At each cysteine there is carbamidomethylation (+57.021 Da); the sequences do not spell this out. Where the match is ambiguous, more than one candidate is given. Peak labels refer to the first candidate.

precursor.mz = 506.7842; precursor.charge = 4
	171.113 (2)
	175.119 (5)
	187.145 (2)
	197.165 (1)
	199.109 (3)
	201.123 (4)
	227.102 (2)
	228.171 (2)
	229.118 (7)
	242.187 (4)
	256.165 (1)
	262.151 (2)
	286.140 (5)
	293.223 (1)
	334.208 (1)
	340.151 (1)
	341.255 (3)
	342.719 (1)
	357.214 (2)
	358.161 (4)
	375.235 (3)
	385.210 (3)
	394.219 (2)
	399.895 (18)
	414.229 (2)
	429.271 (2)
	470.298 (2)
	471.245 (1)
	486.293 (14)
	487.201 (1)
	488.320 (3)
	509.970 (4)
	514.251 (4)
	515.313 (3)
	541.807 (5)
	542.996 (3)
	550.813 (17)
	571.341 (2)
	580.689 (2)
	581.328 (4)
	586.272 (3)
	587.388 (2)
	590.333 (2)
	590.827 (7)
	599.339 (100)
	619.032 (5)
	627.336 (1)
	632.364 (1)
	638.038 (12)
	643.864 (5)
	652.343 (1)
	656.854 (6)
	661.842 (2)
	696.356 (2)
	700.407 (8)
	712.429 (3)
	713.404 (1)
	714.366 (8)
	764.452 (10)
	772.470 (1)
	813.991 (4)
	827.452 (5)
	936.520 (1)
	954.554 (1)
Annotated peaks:
175.119  y1 +R
262.151  y2 +S
375.235  y3 +L
488.320  y4 +I
587.388  y5 +V
429.271  y7++ +NR
486.293  y8++ +N
550.813  y9++ +E
399.895  y10+++ +P
656.854  y11++ +D
242.187  b2 +IK
341.255  b3 +V
470.298  b4 +E
599.339  b5 +E
712.429  b6 +L
827.452  b7 +D
414.229  b7++
954.554  y8-NH3
541.807  y9-H2O++
590.333  y10-H2O++
590.827  y10-NH3++
581.328  b5-H2O
199.109  int. PE-CO
201.123  int. LS
227.102  int. PE
228.171  int. KV
229.118  int. VE
340.151  int. VEE-H2O
357.214  int. KVE
358.161  int. VEE
471.245  int. VEEL
487.201  int. EELD
Candidate: IKVEELDPENNRVILSR
Chance of being right: 99%
Modified residues: none
Formula: C87H150N26O29
Theoretical neutral mass: 2023.1062 Da
Precursor error: +0.7 ppm
Matched intensity: 70%
Backbone bonds with an ion: 14 of 16
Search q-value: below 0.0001
Species: Staphylococcus aureus

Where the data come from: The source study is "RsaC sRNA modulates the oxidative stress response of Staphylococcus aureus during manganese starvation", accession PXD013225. Derived from Staphylococcus aureus. The sample: material: cytoplasmic proteins; method: label-free nanoLC-MS/MS. The enzyme used for digestion was trypsin.